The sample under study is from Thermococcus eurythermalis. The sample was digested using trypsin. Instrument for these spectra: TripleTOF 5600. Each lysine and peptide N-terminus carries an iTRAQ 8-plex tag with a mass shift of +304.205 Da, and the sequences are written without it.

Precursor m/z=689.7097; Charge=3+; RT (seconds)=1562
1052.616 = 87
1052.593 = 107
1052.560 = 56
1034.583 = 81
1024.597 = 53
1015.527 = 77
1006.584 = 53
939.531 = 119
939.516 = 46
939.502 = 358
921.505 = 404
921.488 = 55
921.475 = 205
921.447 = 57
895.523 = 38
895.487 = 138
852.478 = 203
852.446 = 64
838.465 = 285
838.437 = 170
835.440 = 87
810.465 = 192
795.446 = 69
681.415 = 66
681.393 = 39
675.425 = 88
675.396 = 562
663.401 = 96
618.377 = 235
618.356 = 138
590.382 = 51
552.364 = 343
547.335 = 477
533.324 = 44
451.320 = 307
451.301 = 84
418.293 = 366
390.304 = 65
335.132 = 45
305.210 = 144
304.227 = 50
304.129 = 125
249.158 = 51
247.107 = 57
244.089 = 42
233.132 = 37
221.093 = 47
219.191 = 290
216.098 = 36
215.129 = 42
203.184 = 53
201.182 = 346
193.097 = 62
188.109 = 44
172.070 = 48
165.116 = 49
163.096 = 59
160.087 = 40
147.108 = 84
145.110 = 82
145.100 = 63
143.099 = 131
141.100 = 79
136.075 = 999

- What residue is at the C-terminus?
  K = lysine.

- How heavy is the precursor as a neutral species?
  A neutral mass of 2066.107 Da follows from (m/z − 1.00728) × 3.

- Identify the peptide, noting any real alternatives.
    LEAGYTLYGNETK 99%

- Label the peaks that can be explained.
  451.320 -> y1 | 552.364 -> y2 | 681.415 -> y3 | 795.446 -> y4 | 852.478 -> y5 | 1015.527 -> y6 | 418.293 -> b1 | 547.335 -> b2 | 618.377 -> b3 | 675.396 -> b4 | 838.465 -> b5 | 939.502 -> b6 | 1052.593 -> b7 | 663.401 -> y3-H2O | 835.440 -> y5-NH3 | 921.505 -> b6-H2O | 1034.583 -> b7-H2O | 390.304 -> a1 | 590.382 -> a3 | 810.465 -> a5 | 1024.597 -> a7 | 172.070 -> internal GN | 193.097 -> internal GY-CO | 221.093 -> internal GY | 335.132 -> internal YGN | 136.075 -> Y immonium | 305.210 -> intact tag

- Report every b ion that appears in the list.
  b1, b2, b3, b4, b5, b6 and b7.